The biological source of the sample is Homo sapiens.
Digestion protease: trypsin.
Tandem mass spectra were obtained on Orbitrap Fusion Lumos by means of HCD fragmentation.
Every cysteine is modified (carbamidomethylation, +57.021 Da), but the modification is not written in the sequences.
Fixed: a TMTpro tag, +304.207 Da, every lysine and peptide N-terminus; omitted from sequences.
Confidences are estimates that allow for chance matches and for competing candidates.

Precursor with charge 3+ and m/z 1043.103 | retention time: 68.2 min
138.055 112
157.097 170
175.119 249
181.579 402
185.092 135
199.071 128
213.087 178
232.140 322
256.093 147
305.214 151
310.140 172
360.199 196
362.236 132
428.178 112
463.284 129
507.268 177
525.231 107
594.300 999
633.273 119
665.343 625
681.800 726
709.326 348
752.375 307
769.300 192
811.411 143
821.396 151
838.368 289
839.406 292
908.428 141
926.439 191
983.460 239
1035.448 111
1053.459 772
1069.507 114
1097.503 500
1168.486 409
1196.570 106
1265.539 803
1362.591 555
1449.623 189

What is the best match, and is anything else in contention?
GTSDSSSGNVS[+79.9663]EGESPPDSQEDSFQGR [probable]; or GTSDSSSGNVSEGES[+79.9663]PPDSQEDSFQGR [outside chance]

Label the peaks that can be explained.
y1	175.12
y2	232.14
y3	360.20
y4	507.27
y5	594.30
y6	709.33
y7	838.37
y9	1053.46
y10	1168.49
y11	1265.54
y11^2	633.27
y12	1362.59
y12^2	681.80
y13	1449.62
b1	362.24
b2	463.28
b4	665.34
b5	752.38
b6	839.41
b7	926.44
b8	983.46
b9	1097.50
b10	1196.57
y9-H2O	1035.45
b6-H2O	821.40
b7-H2O	908.43
a6	811.41
a9	1069.51
int(SP-CO)	157.10
int(SP)	185.09
int(PD)	213.09
int(PPD)	310.14
int(PDSQ)	428.18
int(PPDSQ)	525.23
cleaved tag	305.21